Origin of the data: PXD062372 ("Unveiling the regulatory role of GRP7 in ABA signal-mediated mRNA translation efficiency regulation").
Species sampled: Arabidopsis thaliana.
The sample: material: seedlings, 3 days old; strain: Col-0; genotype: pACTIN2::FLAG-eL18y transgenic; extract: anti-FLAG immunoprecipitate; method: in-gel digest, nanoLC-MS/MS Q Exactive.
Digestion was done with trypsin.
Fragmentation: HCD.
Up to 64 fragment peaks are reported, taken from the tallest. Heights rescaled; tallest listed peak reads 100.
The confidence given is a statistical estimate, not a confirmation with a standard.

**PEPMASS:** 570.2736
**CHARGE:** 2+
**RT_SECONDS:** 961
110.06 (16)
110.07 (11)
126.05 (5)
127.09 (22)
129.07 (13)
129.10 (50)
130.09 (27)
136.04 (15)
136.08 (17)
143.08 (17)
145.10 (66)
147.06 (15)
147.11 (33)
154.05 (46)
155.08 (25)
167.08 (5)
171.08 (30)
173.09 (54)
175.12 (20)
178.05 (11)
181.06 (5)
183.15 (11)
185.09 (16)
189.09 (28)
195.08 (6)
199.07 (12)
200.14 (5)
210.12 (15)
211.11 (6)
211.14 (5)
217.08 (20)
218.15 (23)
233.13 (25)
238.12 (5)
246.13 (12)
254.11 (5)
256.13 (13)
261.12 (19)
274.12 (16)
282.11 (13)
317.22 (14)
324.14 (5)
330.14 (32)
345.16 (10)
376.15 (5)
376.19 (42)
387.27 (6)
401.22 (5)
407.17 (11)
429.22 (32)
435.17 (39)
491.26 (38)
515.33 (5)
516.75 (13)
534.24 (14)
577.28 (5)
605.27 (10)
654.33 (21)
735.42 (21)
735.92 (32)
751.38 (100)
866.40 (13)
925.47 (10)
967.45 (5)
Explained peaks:
| m/z | ion |
|---|---|
| 147.11 | y1 |
| 218.15 | y2 |
| 317.22 | y3 |
| 491.26 | y4 |
| 654.33 | y5 |
| 751.38 | y6 |
| 376.19 | y6++ |
| 866.40 | y7 |
| 967.45 | y8 |
| 173.09 | b2 |
| 129.10 | y1-H2O |
| 130.09 | y1-NH3 |
| 200.14 | y2-H2O |
| 155.08 | b2-H2O |
| 256.13 | b3-H2O |
| 145.10 | a2 |
| 345.16 | internal C(pam)VA |
| 376.15 | internal DPY |
| 435.17 | internal PYC(pam) |
| 534.24 | internal PYC(pam)V |
| 136.08 | immonium Y |
Interpretation: ATTDPYC(pam)VAK
Confidence: probable, 90%
PTMs: propionamide on C7; Elemental formula: C49H78N12O17S; Explained intensity: 49%; Protein's organism: Arabidopsis thaliana; Observed mass: 1138.533 Da